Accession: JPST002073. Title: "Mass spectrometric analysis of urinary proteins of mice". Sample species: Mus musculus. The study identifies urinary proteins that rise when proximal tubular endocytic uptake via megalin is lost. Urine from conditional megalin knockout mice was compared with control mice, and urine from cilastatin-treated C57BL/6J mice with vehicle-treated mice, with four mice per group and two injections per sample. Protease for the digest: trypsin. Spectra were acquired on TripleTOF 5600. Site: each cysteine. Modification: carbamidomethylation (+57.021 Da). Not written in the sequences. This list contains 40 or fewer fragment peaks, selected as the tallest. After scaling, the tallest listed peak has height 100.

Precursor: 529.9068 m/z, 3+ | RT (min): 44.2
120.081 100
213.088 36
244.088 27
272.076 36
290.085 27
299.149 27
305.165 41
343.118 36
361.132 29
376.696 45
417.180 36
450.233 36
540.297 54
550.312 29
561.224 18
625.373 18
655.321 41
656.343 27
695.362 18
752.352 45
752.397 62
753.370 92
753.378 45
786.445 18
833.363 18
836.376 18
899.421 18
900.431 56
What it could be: {"ECASLQFPDFFAR": 0.90}
PTMs: only the fixed ones; Chemical formula: C72H102N18O21S; Error: -12.7 ppm; Share of listed intensity explained: 36%; Backbone bonds with an ion: 6 of 12; Protein match: Myeloblastin (Prtn3, Q61096); Residues: 225-237; Observed mass: 1586.699 Da; Residues whose order the peaks leave open: E1-C2, A3-L5, F10-R13
Peak labels: 120.08 -> Imm-F; 540.30 -> y(4); 376.70 -> y(6)++; 655.32 -> y(5); 272.08 -> b(2)-H2O; 450.23 -> y(7)++; 290.09 -> b(2); 561.22 -> b(5); 836.38 -> b(7)